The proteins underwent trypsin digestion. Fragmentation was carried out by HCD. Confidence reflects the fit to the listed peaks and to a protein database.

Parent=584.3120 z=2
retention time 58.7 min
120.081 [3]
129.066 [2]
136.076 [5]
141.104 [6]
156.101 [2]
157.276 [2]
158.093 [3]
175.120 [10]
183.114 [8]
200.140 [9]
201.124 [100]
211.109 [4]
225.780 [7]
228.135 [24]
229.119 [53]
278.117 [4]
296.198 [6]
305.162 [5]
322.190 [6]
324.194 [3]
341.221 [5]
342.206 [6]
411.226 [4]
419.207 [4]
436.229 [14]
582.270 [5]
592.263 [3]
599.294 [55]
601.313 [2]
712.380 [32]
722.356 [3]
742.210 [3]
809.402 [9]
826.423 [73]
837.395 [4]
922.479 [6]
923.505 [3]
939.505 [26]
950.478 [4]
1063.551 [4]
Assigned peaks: 175.120 [y1 +R]; 322.190 [y2 +F]; 436.229 [y3 +N]; 599.294 [y4 +Y]; 712.380 [y5 +I]; 826.423 [y6 +N]; 939.505 [y7 +L]; 229.119 [b2 +DL]; 342.206 [b3 +L]; 158.093 [y1-NH3]; 305.162 [y2-NH3]; 419.207 [y3-NH3]; 582.270 [y4-NH3]; 809.402 [y6-NH3]; 922.479 [y7-NH3]; 211.109 [b2-H2O]; 324.194 [b3-H2O]; 201.124 [a2]; 200.140 [internal-LN-CO]; 228.135 [internal-LN]; 341.221 [internal-LLN]; 120.081 [imm F]; 136.076 [imm Y]
Best match: DLLNIYNFR
How sure: low
Lower-ranked matches: DLLNLYNFR (low)
Observed mass: 1166.609 Da